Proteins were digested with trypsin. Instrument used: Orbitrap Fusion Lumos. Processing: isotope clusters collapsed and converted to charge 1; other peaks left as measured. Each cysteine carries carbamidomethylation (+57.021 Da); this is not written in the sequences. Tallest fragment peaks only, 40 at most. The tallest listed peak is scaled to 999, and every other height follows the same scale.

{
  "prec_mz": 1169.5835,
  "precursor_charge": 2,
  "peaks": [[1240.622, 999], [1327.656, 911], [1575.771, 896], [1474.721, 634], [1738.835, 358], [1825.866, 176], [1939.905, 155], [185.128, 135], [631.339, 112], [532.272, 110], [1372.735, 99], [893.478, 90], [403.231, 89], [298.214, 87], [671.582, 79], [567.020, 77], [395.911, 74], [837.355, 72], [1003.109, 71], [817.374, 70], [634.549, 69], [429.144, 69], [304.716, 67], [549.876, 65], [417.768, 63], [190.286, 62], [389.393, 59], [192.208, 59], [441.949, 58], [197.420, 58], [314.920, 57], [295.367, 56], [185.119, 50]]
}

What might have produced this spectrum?
  ALLTNSYTFSPSYYVVELDR [high, 99%]

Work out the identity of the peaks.
| m/z | ion |
|---|---|
| 185.128 | b2 |
| 298.214 | b3 |
| 403.231 | y3 |
| 532.272 | y4 |
| 631.339 | y5 |
| 893.478 | y7 |
| 1240.622 | y10 |
| 1327.656 | y11 |
| 1474.721 | y12 |
| 1575.771 | y13 |
| 1738.835 | y14 |
| 1825.866 | y15 |
| 1939.905 | y16 |

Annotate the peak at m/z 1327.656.
m/z 1327.656 is due to y11, that is, the last 11 residues (SPSYYVVELDR), charge 1+.

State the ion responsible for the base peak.
The m/z 1240.622 peak is y10, meaning the last 10 residues (PSYYVVELDR), charge 1+.